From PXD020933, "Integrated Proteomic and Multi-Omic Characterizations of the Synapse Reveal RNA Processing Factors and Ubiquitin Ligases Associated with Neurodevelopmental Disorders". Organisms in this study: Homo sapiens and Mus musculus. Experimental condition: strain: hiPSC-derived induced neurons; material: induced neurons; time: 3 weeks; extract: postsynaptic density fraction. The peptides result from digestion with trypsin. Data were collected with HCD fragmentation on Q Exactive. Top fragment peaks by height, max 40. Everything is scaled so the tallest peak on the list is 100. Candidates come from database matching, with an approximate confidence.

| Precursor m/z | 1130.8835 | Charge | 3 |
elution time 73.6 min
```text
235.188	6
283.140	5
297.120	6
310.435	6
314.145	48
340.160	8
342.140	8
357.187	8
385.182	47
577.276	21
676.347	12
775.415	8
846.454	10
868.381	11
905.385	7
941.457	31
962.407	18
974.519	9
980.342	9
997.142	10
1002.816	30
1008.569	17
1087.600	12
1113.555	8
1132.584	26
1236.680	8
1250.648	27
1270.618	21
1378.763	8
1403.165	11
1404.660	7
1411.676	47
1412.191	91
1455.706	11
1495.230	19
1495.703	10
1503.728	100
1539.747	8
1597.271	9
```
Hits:
1. AQNAPSPGQSQADSSSLEQEKYLQAVVSSMPR	90%
Calculated monoisotopic mass: 3389.6158 Da
Matched intensity: 55%
Cleavages seen: 12 of 31
Source protein: Myotubularin-related protein 5 (SBF1, O95248)
Position in protein: 1224-1255
Order taken from the database: A1-N3, P5-S6, P7-Q9, S10-E20, S28-R32
Fragment matches: 577.276 (y5), 676.347 (y6), 775.415 (y7), 846.454 (y8), 974.519 (y9), 1087.600 (y10), 1250.648 (y11), 1378.763 (y12), 1270.618 (y23^2), 1411.676 (y26^2), 1503.728 (y28^2), 314.145 (b3), 385.182 (b4), 1403.165 (y26-NH3^2), 1495.230 (y28-NH3^2), 297.120 (b3-NH3), 357.187 (a4), 283.140 (internal NAP)